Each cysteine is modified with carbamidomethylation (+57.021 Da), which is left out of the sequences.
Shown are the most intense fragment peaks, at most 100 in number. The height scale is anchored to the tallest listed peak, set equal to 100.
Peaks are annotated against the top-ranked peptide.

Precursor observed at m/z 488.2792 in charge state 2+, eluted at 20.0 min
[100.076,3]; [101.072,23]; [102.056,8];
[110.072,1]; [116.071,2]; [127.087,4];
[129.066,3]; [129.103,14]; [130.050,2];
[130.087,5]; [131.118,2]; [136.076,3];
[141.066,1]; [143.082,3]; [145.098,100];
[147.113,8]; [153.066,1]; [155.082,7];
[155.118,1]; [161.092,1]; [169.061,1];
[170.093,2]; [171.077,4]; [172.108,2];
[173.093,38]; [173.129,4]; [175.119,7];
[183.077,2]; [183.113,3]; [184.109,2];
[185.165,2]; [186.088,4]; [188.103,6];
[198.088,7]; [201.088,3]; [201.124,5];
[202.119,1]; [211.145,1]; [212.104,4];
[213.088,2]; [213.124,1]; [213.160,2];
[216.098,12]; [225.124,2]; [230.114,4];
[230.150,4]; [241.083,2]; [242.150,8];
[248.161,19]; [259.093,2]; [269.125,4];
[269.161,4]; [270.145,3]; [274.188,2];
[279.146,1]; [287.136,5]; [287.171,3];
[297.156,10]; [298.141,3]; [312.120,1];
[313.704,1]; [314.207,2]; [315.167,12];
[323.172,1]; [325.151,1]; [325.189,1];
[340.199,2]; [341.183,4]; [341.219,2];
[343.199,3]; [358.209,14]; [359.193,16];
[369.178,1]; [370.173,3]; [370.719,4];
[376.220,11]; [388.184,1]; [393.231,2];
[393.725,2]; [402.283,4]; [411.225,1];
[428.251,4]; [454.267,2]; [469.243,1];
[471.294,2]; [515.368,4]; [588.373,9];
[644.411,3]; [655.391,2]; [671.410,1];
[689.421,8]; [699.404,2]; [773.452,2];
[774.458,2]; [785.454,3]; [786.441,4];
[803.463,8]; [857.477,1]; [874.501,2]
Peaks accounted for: 147.11 is y1 | 248.16 is y2 | 376.22 is y3 | 588.37 is y5 | 689.42 is y6 | 803.46 is y7 | 874.50 is y8 | 173.09 is b2 | 287.14 is b3 | 388.18 is b4 | 129.10 is y1-H2O | 130.09 is y1-NH3 | 230.15 is y2-H2O | 358.21 is y3-H2O | 359.19 is y3-NH3 | 471.29 is y4-H2O | 671.41 is y6-H2O | 785.45 is y7-H2O | 786.44 is y7-NH3 | 393.23 is y7-H2O(2+) | 393.73 is y7-NH3(2+) | 857.48 is y8-NH3 | 155.08 is b2-H2O | 269.13 is b3-H2O | 370.17 is b4-H2O | 469.24 is b5-H2O | 145.10 is a2 | 173.13 is int. TV-CO | 183.11 is int. TV-H2O | 185.17 is int. VI-CO | 186.09 is int. AN | 188.10 is int. NT-CO | 198.09 is int. NT-H2O | 201.12 is int. TV | 202.12 is int. QT-CO | 212.10 is int. QT-H2O | 213.16 is int. VI | 216.10 is int. NT | 230.11 is int. QT | 242.15 is int. IQ | 297.16 is int. NTV-H2O | 314.21 is int. TVI | 315.17 is int. NTV | 325.19 is int. IQT-H2O | 341.22 is int. VIQ | 343.20 is int. IQT | 428.25 is int. NTVI | 101.07 is Q immonium
Peptide matches: {"TANTVIQTK": "secure, 99%"}
Formula: C41H74N12O15
Theoretical neutral mass: 974.5397 Da
Error: +4.3 ppm
Taxon: Equus caballus
Precursor neutral mass: 974.544 Da
Residues the ladder does not order: V5-I6

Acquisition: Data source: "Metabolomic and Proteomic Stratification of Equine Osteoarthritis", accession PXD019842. The sample is from Equus caballus. Sample conditions: material: synovial fluid; extract: native (no depletion). Digestion enzyme: trypsin. The instrument was Q Exactive.